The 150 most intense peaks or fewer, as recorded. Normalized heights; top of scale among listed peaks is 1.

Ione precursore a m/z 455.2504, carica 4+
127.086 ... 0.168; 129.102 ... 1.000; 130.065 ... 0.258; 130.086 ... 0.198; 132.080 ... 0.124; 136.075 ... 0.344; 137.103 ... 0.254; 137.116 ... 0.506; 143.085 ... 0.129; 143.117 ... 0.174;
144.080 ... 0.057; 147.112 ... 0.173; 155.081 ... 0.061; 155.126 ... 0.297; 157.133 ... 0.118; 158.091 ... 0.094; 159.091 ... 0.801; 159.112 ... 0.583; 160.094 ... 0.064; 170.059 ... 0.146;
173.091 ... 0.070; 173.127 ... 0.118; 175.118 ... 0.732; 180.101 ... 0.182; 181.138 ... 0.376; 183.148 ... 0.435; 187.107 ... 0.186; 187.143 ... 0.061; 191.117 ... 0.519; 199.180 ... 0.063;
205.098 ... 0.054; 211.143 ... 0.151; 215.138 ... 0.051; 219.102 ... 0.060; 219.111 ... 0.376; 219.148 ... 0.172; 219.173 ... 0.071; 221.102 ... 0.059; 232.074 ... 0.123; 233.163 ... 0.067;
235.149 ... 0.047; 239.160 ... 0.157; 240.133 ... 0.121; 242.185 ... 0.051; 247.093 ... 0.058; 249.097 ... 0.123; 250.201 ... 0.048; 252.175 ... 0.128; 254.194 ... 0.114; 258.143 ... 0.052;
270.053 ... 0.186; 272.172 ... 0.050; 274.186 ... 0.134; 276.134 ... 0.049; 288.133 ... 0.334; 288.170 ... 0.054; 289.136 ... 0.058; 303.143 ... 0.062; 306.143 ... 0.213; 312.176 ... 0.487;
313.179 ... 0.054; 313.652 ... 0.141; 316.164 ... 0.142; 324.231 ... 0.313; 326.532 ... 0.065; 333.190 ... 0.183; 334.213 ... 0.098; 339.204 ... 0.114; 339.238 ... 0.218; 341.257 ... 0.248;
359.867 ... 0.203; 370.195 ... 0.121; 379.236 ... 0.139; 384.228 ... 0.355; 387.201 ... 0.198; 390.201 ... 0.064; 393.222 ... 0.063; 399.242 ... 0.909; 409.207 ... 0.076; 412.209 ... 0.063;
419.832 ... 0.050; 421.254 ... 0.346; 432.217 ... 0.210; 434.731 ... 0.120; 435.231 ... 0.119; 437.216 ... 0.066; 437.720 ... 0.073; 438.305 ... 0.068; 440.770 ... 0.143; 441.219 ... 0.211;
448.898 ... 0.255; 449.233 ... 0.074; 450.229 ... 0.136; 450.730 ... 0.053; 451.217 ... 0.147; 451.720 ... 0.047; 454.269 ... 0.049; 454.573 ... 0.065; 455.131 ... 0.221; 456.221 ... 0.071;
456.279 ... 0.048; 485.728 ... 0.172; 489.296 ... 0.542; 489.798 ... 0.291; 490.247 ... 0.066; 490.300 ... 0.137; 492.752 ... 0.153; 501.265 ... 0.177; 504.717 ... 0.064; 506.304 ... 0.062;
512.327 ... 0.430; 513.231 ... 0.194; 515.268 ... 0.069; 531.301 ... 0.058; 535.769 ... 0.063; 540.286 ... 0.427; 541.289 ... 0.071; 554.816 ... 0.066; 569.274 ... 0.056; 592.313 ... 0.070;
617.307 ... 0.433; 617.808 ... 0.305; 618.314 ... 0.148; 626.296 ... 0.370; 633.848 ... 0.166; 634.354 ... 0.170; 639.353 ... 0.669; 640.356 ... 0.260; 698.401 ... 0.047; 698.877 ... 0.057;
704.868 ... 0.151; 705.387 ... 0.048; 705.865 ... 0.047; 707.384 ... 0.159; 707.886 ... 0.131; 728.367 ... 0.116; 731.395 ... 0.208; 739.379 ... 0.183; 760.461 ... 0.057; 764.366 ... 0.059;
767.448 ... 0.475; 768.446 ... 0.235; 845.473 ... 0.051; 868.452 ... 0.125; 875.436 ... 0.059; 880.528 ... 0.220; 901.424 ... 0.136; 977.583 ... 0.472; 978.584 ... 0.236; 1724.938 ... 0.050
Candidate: FASVFGTMPLKVVEHR - 0.99
PTMs: none
Elemental formula: C84H132N22O21S
Calculated mass: 1816.9658 Da
Mass error: +3.7 ppm
Intensity explained: 33%
Taxon: Homo sapiens
Matched peaks: 175.118 = y1, 639.353 = y5, 489.296 = y8++, 191.117 = a2, 312.176 = y2, 767.448 = y6, 977.583 = y8, 540.286 = y4, 219.111 = b2, 384.228 = y6++, 288.133 = b3-H2O, 489.798 = y8++ 13C, 640.356 = y5 13C, 978.584 = y8 13C, 768.446 = y6 13C, 880.528 = y7, 339.238 = PLK internal, 306.143 = b3, 441.219 = y3, 387.201 = b4-H2O, 634.354 = y11++ 13C, 633.848 = y11++, 707.384 = y12++, 440.770 = y7++, 490.300 = y8++ 13C2, 707.886 = y12++ 13C, 240.133 = ASV-H2O internal, 158.091 = y1-NH3, 541.289 = y4 13C, 438.305 = PLKV internal, 554.816 = y9++, 326.532 = y8+++, 289.136 = b3-H2O 13C, 313.179 = y2 13C, 258.143 = ASV internal, 456.279 = KVVE internal

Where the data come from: The sample comes from Homo sapiens. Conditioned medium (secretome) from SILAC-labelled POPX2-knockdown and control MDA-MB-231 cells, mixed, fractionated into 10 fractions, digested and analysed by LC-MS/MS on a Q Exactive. Sample details: strain: MDA-MB-231; material: conditioned medium (secretome); method: SILAC, Q Exactive. The proteins had been digested by trypsin. Fragmentation | HCD.